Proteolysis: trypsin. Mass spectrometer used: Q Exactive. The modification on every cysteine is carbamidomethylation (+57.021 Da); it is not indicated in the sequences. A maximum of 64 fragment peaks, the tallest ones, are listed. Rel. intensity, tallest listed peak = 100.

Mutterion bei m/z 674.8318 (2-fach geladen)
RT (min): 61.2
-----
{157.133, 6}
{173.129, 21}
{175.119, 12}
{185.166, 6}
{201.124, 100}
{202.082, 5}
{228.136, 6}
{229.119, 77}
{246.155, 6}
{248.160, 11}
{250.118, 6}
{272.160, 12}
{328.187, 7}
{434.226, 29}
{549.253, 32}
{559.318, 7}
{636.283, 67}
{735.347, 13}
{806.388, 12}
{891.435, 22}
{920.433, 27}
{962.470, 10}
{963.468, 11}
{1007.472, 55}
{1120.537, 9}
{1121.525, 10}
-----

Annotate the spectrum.
248.16 y2, 434.23 y4, 549.25 y5, 636.28 y6, 735.35 y7, 806.39 y8, 920.43 y9, 1007.47 y10, 1120.54 y11, 229.12 b2, 201.12 a2, 202.08 int(SN)

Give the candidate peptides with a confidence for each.
DLLSNAVSN[+0.9840]GETK, 99%

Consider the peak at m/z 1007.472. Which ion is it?
m/z 1007.472 is y10: the last 10 residues (SNAVSNGETK), charge 1+.